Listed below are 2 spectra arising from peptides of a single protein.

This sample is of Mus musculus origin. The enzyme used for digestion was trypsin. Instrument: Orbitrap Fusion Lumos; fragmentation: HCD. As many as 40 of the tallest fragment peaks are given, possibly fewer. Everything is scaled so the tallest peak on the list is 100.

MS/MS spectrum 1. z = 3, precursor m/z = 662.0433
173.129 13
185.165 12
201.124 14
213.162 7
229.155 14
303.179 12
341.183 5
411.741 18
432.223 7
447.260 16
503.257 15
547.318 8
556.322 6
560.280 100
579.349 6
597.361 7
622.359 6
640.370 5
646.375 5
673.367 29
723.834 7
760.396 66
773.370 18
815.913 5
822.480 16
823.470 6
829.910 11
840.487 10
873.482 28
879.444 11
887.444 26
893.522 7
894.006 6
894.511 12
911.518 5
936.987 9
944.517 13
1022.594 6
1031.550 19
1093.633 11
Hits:
1. LSPLSVATALSALSLGAEQR - 0.99
Fragment ions: a(2) 173.129 | b(2) 201.124 | y(2) 303.179 | y(3) 432.223 | y(4) 503.257 | y(5) 560.280 | b(6)-H2O 579.349 | b(6) 597.361 | y(6) 673.367 | y(7) 760.396 | b(9)-H2O 822.480 | b(9) 840.487 | y(8) 873.482 | y(9) 944.517 | b(11)-H2O 1022.594 | y(10) 1031.550 | b(12)-H2O 1093.633

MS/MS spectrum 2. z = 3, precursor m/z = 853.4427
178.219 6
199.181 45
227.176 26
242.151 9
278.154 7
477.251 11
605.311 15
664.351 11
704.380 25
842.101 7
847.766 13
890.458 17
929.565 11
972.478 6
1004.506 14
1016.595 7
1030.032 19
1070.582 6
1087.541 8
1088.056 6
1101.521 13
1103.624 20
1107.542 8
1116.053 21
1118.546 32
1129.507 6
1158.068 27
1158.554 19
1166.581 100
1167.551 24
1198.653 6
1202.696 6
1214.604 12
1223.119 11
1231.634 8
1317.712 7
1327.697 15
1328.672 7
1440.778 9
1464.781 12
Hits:
1. ILTGN(deam)SRVDLQEINNWVQAQMK - 0.98
Fragment ions: a(2) 199.181 | b(2) 227.176 | internal LQ 242.151 | y(2) 278.154 | y(4) 477.251 | y(5) 605.311 | b(12)++ 664.351 | y(6) 704.380 | parent-NH3+++ 847.766 | y(7) 890.458 | y(8) 1004.506 | y(17)++ 1030.032 | b(10) 1070.582 | y(18)++ 1087.541 | y(9)-NH3 1101.521 | y(19)-NH3++ 1107.542 | y(19)++ 1116.053 | y(9) 1118.546 | y(20)-NH3++ 1158.068 | y(20)++ 1166.581 | b(11) 1198.653 | y(10)-NH3 1214.604 | y(21)++ 1223.119 | y(10) 1231.634 | b(12) 1327.697 | b(13) 1440.778

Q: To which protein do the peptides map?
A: Pigment epithelium-derived factor (SERPINF1, Q95121, Bos taurus).

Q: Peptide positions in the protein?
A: LSPLSVATALSALSLGAEQR (78-97), ILTGNSRVDLQEINNWVQAQMK (166-187).

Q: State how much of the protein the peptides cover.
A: They cover 42 of 416 residues (10%).